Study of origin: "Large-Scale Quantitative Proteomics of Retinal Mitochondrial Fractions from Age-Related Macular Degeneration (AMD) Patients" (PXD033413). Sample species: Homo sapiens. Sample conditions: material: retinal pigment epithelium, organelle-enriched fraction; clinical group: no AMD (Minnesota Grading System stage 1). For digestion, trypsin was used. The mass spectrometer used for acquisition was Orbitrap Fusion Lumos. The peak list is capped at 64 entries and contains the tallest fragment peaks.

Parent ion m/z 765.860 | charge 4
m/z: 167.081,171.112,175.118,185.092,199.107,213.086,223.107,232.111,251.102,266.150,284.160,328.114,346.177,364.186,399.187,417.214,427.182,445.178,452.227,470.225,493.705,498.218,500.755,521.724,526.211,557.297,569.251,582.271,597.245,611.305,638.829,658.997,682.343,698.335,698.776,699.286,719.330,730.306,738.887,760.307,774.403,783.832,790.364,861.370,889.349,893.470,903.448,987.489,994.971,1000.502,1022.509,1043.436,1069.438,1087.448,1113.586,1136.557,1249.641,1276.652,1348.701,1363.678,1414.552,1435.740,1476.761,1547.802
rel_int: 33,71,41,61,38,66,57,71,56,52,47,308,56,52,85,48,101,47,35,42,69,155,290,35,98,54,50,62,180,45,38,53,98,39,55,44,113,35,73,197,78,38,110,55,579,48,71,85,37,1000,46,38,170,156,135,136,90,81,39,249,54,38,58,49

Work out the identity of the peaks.
y1 175.118
y4 582.271
y5 719.330
y6 790.364
y7 903.448
y7^2 452.227
y8 1000.502
y8^2 500.755
y9 1113.586
y9^2 557.297
y10 1276.652
y10^2 638.829
y11 1363.678
y11^2 682.343
y12 1476.761
y12^2 738.887
y13 1547.802
y13^2 774.403
y17^2 987.489
b4 526.211
b5 597.245
b6 760.307
b7 889.349
b7^2 445.178
b8^2 493.705
b9 1087.448
b12 1414.552
b9-18 1069.438
b12-18^2 698.776
b14-18^2 783.832
a2 232.111
a5 569.251
internal VA 171.112
internal PD-28 185.092
internal PT 199.107
internal PD 213.086
internal SY-28 223.107
internal SY 251.102
internal PDD 328.114
internal ISY-18 346.177
internal ISY 364.186
internal PDDV 427.182
internal PDDVA 498.218
internal PDDVAI 611.305

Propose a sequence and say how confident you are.
C[+57.0215]VEHAYEPTPDDVAISYLPLAHMFER, secure, 99%

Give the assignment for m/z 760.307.
The signal at m/z 760.307 is annotated b6: the first 6 residues (CVEHAY), charge 1+.